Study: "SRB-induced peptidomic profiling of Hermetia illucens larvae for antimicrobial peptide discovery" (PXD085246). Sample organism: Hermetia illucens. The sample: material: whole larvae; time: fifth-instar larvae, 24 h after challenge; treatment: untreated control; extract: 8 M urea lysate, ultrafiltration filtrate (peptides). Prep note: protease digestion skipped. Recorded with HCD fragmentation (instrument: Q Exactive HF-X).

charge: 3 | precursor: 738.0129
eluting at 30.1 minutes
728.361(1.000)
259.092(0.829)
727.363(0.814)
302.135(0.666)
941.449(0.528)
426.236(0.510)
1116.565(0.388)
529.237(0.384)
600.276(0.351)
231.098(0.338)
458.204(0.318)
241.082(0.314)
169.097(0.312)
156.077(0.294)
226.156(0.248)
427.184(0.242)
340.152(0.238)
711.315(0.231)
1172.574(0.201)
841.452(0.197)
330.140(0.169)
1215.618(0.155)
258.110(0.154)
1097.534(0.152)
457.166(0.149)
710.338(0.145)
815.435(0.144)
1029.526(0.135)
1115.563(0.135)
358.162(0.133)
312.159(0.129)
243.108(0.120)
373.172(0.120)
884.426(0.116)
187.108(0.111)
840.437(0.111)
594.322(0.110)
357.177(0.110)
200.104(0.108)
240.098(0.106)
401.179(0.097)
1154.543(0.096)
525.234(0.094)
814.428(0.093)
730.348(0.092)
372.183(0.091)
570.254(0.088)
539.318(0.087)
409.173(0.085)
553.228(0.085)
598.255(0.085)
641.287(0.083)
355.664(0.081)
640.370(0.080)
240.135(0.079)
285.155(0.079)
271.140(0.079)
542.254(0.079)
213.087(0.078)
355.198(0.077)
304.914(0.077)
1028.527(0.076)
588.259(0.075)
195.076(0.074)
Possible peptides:
- ESSNGIAAQEQGVGGVQAAGASSH (near certain)
PTMs: none
Elemental formula: C88H142N30O37
Mass error: +0.7 ppm
Matched intensity: 28%
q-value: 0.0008
Protein match: Uncharacterized protein (HERILL_LOCUS5467, A0A7R8ULW8)
Taxon: Hermetia illucens
Stretches of unproven order: E1-I6, Q9-Q11, G12-V13, G15-Q17
Peak assignments: 156.077 (y1); 243.108 (y2); 330.140 (y3); 401.179 (y4); 458.204 (y5); 529.237 (y6); 600.276 (y7); 884.426 (y10); 941.449 (y11); 1097.534 (y13); 588.259 (b6); 730.348 (b8); 711.315 (y8-NH3); 355.664 (y8-H2O^2); 457.166 (b5-H2O); 570.254 (b6-H2O); 641.287 (b7-H2O); 200.104 (internal AAG); 271.140 (internal AAQ); 285.155 (internal NGI)
Further peaks fit a co-eluting peptide: EEVSSTLPKEAPAD/2 at m/z 736.86, with 259.092 (b2); 302.135 (y3); 358.162 (b3); 373.172 (y4); 727.363 (y7); 1028.527 (y10); 1115.563 (y11)